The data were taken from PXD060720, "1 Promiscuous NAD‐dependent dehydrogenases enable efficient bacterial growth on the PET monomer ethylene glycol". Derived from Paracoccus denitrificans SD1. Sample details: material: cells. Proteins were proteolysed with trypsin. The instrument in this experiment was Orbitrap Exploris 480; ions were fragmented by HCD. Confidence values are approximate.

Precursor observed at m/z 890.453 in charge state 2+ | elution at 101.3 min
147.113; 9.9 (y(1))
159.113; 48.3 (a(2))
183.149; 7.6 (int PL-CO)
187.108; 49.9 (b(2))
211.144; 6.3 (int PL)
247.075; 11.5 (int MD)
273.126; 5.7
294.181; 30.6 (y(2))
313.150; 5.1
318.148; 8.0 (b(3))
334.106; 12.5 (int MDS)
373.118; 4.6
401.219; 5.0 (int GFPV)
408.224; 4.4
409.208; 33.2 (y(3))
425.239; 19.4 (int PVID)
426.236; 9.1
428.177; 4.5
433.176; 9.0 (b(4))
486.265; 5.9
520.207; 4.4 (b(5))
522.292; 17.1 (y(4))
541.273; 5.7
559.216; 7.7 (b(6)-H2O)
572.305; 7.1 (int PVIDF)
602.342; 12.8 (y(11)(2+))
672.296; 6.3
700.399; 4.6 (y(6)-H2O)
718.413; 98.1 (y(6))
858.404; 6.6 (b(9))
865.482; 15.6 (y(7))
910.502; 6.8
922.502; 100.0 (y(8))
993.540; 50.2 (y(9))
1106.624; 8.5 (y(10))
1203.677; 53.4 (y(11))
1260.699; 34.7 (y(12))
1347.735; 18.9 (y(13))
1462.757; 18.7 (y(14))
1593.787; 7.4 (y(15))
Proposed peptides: {"SVMDSGPLAGFPVIDFK": 0.99}
Theoretical neutral mass: 1778.8913 Da | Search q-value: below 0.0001 | Protein: Elongation factor G (fusA, A1B023) | Protein's organism: Paracoccus denitrificans | Precursor neutral mass: 1778.891 Da | Residues the ladder does not order: S1-V2, P12-V13